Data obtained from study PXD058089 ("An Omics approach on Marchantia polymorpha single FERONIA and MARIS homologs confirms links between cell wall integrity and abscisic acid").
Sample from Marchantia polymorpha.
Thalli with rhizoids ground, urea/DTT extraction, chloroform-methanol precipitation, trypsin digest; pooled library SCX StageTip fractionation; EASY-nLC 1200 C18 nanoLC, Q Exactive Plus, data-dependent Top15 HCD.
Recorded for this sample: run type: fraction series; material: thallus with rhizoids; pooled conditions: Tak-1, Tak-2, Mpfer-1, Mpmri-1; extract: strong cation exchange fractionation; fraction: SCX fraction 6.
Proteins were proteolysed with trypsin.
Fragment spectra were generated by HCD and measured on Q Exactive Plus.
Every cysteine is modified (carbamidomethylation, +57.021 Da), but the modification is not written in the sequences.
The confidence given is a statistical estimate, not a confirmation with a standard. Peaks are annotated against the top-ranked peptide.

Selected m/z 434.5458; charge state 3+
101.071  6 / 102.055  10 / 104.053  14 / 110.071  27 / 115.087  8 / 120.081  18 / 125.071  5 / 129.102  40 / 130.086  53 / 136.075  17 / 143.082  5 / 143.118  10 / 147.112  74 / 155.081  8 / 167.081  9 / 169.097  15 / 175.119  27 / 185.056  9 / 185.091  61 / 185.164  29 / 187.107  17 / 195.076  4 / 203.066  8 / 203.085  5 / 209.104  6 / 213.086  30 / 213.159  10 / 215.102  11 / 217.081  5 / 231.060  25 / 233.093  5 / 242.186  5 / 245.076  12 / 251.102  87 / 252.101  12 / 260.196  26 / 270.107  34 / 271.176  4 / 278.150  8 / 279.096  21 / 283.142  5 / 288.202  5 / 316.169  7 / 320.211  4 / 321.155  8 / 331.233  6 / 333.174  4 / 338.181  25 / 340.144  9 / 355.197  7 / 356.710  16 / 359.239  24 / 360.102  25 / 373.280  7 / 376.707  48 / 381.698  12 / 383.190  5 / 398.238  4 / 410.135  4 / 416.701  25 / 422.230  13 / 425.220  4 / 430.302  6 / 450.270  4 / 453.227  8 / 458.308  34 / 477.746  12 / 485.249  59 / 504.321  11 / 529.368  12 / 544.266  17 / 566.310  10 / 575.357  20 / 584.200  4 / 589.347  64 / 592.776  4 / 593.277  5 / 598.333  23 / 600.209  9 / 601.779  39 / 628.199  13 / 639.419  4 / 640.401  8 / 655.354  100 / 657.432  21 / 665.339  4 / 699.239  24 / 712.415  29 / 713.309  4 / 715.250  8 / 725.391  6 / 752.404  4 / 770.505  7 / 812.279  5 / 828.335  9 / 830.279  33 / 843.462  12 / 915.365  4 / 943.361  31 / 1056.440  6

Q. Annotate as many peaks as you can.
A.
147.112: y1
260.196: y2
373.280: y3
504.321: y4
575.357: y5
712.415: y6
356.710: y6++
843.462: y7
422.230: y7++
544.266: y9++
601.779: y10++
215.102: b2
129.102: y1-H2O
130.086: y1-NH3
242.186: y2-H2O
477.746: y8-H2O++
592.776: y10-H2O++
187.107: a2
316.169: internal AML
340.144: internal MHA
360.102: internal DDE
453.227: internal HAML
102.055: imm(E)
104.053: imm(M)
110.071: imm(H)
593.277: y10-H2O++ iso1

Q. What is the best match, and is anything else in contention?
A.
#1 VDDEMHAMLIK	confident, 99%

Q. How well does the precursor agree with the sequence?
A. Taking 434.5458 as the calculated m/z, the error equals 0.0 ppm.

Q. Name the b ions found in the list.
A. b2.